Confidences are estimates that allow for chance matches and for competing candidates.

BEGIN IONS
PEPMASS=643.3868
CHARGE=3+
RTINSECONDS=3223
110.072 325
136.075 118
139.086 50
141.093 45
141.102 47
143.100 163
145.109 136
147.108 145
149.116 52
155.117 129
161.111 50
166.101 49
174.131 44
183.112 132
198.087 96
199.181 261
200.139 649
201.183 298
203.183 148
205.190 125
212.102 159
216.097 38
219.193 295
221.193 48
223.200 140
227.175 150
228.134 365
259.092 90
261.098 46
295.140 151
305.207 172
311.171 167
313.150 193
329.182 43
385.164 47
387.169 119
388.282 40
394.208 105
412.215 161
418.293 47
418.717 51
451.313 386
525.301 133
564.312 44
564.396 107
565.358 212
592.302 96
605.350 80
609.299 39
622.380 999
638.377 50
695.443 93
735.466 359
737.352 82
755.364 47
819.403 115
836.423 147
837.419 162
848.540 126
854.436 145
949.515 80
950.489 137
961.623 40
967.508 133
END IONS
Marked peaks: y1 +K(itraq8) (451.31), y2 +N (565.36), y3 +G (622.38), y4 +I (735.47), y5 +L (848.54), y6 +I (961.62), b2 +NL (228.13), b3 +T (329.18), b7 (755.36), b8 +V (854.44), b9 +I (967.51), y3-NH3 (605.35), b3-H2O (311.17), b7-H2O (737.35), b8-H2O (836.42), b8-NH3 (837.42), b9-H2O (949.52), b9-NH3 (950.49), a2 (200.14), internal TN-H2O (198.09), internal II-CO (199.18), internal NP (212.10), internal TN (216.10), internal II (227.18), internal TNP-H2O (295.14), internal TNP (313.15), internal PNTV (412.22), internal PNTVI (525.30)
Rank 1: NLTNPNTVIILIGNK(itraq8) - very high
Chemical formula: C79[13C]7H150N23[15N]O25; Error: -1.2 ppm; Bonds covered: 10 of 14; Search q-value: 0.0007; Neutral mass: 1927.139 Da; Order taken from the database: N1-L2, N4-T7

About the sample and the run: For digestion, trypsin was used. Source instrument: Q Exactive.